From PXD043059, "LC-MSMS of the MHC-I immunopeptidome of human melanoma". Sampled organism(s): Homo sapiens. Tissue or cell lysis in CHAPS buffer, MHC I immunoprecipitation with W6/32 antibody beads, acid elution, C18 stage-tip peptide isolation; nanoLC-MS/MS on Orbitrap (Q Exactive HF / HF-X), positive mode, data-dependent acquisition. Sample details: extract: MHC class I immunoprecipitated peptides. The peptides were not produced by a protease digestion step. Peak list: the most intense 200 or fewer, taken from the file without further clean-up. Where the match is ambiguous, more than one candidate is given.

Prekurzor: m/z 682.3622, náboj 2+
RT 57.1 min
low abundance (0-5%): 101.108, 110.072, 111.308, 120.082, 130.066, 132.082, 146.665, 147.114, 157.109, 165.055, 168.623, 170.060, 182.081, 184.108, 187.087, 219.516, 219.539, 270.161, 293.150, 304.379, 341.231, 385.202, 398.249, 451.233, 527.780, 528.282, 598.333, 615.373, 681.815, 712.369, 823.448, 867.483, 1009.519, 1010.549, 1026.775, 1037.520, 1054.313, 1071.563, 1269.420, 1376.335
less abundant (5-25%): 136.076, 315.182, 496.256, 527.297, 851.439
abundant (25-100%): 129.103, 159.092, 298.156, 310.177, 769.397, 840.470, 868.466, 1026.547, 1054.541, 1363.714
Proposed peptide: RALGEANGVWKY
Posterior probability: 0.99
Other contenders: none in contention
Calculated mass: 1362.7044 Da
Error: +4.0 ppm
Explained intensity: 74%
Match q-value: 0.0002
Protein's organism: Homo sapiens
Neutral mass: 1362.710 Da
Order not fixed by the main ion series: R1-L3
Labelled peaks: 101.108 is immonium K | 136.076 is immonium Y | 159.092 is immonium W | 182.081 is y1 | 293.150 is y2-NH3 | 310.177 is y2 | 315.182 is WK internal | 341.231 is b3 | 385.202 is b8(2+) | 398.249 is b4 | 496.256 is y3 | 527.297 is b5 | 527.780 is b10(2+) | 598.333 is b6 | 712.369 is b7 | 769.397 is b8 | 840.470 is a9 | 851.439 is b9-NH3 | 868.466 is b9 | 1026.547 is a10 | 1037.520 is b10-NH3 | 1054.541 is b10 | 1363.714 is prec